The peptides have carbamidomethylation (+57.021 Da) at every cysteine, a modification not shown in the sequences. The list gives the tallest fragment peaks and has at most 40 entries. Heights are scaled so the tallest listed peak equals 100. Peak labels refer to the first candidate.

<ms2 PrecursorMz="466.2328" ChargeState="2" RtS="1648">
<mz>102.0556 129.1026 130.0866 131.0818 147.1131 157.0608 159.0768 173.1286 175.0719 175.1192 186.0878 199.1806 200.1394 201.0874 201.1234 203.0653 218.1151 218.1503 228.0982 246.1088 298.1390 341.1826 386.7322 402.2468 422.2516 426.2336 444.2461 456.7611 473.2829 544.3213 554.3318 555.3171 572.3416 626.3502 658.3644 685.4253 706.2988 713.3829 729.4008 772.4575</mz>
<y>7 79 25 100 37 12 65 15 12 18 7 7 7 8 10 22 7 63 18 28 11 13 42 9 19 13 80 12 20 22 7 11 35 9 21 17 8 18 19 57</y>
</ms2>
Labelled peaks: a2 175.0719; y1 175.1192; b2 203.0653; a3 246.1088; y3 402.2468; y4 473.2829; y5 544.3213; y6 658.3644; y7 729.4008
Peptide: SDANAANIR
Assignment confidence: 99%
Modifications: none
Chemical formula: C36H62N14O15
Precursor mass error: -0.9 ppm
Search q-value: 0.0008
Source protein: DNA replication licensing factor MCM5 (MCM5, Q5ZKL0)
Location: 130-138
Taxon: Gallus gallus
Residues the ladder does not order: S1-D2, N7-I8

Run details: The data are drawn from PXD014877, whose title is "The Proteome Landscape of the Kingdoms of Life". The sample: organism: Gallus gallus; fraction: high-pH fraction 7. Enzymatic digestion was performed using trypsin. Fragmentation: HCD; instrument: Q Exactive.